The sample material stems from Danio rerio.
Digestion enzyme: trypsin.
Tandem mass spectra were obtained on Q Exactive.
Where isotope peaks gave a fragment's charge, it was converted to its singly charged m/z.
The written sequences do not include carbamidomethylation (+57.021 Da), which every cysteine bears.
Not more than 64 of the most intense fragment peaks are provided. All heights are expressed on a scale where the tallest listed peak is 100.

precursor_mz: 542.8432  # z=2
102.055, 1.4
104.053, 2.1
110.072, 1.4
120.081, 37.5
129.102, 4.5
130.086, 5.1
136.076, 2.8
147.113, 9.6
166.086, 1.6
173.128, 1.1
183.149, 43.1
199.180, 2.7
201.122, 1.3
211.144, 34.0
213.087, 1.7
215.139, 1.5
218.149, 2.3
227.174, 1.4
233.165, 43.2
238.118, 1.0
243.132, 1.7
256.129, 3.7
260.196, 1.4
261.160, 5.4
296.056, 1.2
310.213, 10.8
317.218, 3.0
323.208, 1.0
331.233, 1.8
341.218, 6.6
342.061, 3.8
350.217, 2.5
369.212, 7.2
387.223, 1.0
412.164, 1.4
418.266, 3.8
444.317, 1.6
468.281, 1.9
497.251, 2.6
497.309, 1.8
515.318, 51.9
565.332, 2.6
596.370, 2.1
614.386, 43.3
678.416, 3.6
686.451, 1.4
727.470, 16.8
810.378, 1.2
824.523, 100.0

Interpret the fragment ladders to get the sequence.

At charge 2+, a precursor m/z of 542.8432 gives a neutral mass of 1083.672 Da.

Starting from water plus a proton (19.018), the y series reads from the C-terminus:
y1 147.113: +128.095 = K
y2 260.196: +113.083 = L/I
y3 317.218: +57.022 = G
y4 418.266: +101.048 = T
y5 515.318: +97.052 = P
y6 614.386: +99.068 = V
y7 727.470: +113.084 = L/I
y8 824.523: +97.053 = P
Remainder from the last y ion to MH+: 260.16 = maybe F + L/I; order not shown

So far the sequence reads (260.16 Da)PLVPTGLK, with masses in place of the unread parts. I and L are not distinguished.

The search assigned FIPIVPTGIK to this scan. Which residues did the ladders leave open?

- FI: calculated 260.152, observed 260.16
Its calculated mass is 1083.669 Da, and the precursor gives 1083.672.

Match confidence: very strong, 99%
Ions assigned: {"120.081": "immonium F", "129.102": "y1-H2O", "130.086": "y1-NH3", "147.113": "y1", "183.149": "internal IP-CO", "211.144": "internal IP", "233.165": "a2", "238.118": "internal PTG-H2O", "256.129": "internal PTG", "260.196": "y2", "261.160": "b2", "310.213": "internal PIV", "317.218": "y3", "369.212": "internal PTGI", "418.266": "y4", "497.309": "y5-H2O", "515.318": "y5", "565.332": "internal PIVPTG", "596.370": "y6-H2O", "614.386": "y6", "727.470": "y7", "824.523": "y8"}